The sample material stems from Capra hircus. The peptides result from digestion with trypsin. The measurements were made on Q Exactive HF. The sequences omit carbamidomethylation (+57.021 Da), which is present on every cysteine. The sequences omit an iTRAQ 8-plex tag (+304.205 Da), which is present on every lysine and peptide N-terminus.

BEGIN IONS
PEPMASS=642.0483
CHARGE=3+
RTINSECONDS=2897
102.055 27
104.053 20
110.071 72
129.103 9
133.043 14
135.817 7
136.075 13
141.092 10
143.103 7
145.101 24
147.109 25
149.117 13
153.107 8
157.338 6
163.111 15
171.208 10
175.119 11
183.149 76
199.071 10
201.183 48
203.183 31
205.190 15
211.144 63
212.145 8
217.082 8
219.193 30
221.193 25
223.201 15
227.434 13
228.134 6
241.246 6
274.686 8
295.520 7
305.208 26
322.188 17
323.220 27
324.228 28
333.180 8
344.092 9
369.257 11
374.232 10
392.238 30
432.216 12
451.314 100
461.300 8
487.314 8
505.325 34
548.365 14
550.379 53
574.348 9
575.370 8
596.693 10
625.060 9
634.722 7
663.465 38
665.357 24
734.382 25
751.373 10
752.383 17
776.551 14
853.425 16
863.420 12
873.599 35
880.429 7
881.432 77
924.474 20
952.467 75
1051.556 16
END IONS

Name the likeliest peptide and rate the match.
* SLCSEAVPLLVK, probability 0.99

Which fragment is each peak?
102.055 imm E, 133.043 imm C(cam), 305.208 tag ion, 324.228 internal PLL, 392.238 b1, 451.314 y1, 487.314 b2-18, 505.325 b2, 550.379 y2, 663.465 y3, 665.357 b3, 734.382 b4-18, 752.383 b4, 776.551 y4, 863.420 b5-18, 873.599 y5, 881.432 b5, 924.474 a6, 952.467 b6

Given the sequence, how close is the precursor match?
The calculated m/z is 642.0514, so the error is -4.9 ppm.

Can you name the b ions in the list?
b1, b2, b3, b4, b5 and b6.